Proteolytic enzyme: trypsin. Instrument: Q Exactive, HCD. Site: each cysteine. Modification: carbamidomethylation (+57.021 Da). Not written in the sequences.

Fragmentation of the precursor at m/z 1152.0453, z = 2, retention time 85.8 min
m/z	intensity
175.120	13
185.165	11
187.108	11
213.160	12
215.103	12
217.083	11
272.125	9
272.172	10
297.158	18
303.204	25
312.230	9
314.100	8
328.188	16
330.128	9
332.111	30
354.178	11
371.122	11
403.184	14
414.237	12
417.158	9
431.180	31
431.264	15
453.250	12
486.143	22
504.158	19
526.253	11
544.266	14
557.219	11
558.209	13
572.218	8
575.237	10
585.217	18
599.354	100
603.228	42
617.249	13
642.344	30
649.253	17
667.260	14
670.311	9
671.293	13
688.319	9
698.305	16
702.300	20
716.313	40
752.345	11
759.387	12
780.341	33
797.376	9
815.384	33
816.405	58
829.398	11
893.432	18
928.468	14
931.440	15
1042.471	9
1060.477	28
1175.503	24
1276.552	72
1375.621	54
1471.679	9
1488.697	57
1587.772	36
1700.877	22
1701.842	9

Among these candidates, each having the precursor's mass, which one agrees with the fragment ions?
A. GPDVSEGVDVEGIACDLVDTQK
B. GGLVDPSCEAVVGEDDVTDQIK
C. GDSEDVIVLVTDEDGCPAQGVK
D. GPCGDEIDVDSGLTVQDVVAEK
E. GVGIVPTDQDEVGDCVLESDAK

Answer: C
b and y ions matched to peaks: 0 for A, 1 for B, 19 for C, 0 for D and 0 for E.

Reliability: 0.99
Peak annotations: 599.35 = y6, 1276.55 = y12, 816.41 = y8, 1488.70 = y14, 1375.62 = y13, 603.23 = b6, 716.31 = b7, 1587.77 = y15, 815.38 = b8, 431.18 = internal SEDV, 332.11 = internal DSE, 1060.48 = y10, 303.20 = y3, 1175.50 = y11, 486.14 = b5-H2O, 1700.88 = y16, 504.16 = b5, 297.16 = internal PAQ, 585.22 = b6-H2O, 698.31 = b7-H2O, 328.19 = internal DVI, 431.26 = y4, 931.44 = y9, 928.47 = b9, 215.10 = internal DV, 414.24 = y4-NH3, 213.16 = internal VI, 453.25 = internal PAQGV, 759.39 = y7, 217.08 = internal SE, 185.17 = internal VI-CO, 187.11 = internal DV-CO, 354.18 = internal PAQG, 371.12 = b4-H2O, 575.24 = a6, 1042.47 = y10-H2O, 797.38 = b8-H2O, 312.23 = internal VIV, 688.32 = y13++, 1471.68 = y14-NH3, 314.10 = internal DSE-H2O